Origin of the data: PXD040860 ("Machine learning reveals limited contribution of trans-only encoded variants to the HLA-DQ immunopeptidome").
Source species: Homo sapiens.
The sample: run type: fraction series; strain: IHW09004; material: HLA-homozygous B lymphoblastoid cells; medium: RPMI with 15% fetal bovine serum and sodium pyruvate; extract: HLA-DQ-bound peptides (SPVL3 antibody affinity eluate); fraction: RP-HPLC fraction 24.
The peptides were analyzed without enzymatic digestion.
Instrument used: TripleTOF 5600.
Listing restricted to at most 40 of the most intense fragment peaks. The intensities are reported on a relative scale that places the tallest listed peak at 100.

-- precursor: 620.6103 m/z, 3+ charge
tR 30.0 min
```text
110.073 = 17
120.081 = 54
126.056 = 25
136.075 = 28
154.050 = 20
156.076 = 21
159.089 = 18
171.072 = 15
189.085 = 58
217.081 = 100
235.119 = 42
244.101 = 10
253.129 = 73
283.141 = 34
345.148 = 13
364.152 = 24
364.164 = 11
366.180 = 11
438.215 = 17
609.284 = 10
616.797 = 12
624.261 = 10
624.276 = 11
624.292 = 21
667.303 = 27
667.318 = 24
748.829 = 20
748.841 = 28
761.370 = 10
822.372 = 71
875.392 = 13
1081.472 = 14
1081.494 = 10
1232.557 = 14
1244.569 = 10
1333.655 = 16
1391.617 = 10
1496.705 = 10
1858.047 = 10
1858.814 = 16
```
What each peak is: 156.076 -> y1, 253.129 -> y2, 438.215 -> y4, 624.292 -> y5, 761.370 -> y6, 1232.557 -> y10, 616.797 -> y10^2+, 1333.655 -> y11, 667.303 -> y11^2+, 1496.705 -> y12, 748.841 -> y12^2+, 822.372 -> y13^2+, 217.081 -> b2, 364.152 -> b3, 235.119 -> y2-18, 364.164 -> y3-17, 1081.472 -> b9-18, 189.085 -> a2, 283.141 -> internal-GQP, 366.180 -> internal-LDH, 110.073 -> imm(H), 120.081 -> imm(F), 136.075 -> imm(Y), 159.089 -> imm(W)
Peptide call: SEFYTGWLDHWGQPH (0.99)
PTMs: none; Monoisotopic mass: 1858.8063 Da; Precursor mass error: +1.5 ppm; Intensity explained: 76%; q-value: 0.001; From protein: Beta-galactosidase (GLB1, P16278); Protein positions: 267-281; Species: Homo sapiens; Measured neutral mass: 1858.809 Da